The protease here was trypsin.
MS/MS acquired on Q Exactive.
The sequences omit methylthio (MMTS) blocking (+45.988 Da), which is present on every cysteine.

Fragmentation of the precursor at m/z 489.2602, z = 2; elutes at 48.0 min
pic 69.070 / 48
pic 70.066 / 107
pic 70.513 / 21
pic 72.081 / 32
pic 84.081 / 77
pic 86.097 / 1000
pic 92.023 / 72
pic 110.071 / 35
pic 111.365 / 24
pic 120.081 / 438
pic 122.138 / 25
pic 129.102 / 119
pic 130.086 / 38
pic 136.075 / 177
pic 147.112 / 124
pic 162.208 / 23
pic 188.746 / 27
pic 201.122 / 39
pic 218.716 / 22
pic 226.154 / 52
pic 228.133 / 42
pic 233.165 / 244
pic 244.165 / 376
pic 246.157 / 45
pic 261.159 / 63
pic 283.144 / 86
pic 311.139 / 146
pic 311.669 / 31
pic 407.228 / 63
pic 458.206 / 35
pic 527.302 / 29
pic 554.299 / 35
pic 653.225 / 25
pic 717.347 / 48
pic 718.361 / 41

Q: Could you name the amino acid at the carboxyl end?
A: Lysine, i.e. K.

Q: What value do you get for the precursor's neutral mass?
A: 976.506 Da. Working: subtract the proton mass 1.00728 from the m/z, then multiply by 2.

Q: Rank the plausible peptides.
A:
1. IFYFYPK, firm

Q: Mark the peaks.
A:
- 70.066: imm(P)
- 84.081: imm(K-NH3)
- 86.097: imm(L/I)
- 120.081: imm(F)
- 129.102: y1-H2O
- 130.086: y1-NH3
- 136.075: imm(Y)
- 147.112: y1
- 226.154: y2-H2O
- 233.165: a2
- 244.165: y2
- 261.159: b2
- 283.144: FY-CO internal
- 311.139: FY internal
- 407.228: y3
- 458.206: FYF internal
- 554.299: y4